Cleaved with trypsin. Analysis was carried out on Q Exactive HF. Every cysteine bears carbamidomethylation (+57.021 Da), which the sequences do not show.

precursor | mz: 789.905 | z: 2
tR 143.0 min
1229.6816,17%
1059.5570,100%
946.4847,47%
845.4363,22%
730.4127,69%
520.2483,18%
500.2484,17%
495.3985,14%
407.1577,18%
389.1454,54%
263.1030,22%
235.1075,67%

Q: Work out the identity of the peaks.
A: 730.4127 is y6; 845.4363 is y7; 946.4847 is y8; 1059.5570 is y9; 1229.6816 is y11; 263.1030 is b2; 407.1577 is b4; 520.2483 is b5; 389.1454 is b4-H2O; 235.1075 is a2; 500.2484 is DIRD internal

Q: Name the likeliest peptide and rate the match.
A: DFSGIITDIRDDLV [99%]

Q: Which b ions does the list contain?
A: b2, b4 and b5.

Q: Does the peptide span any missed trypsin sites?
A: 1, located after R10.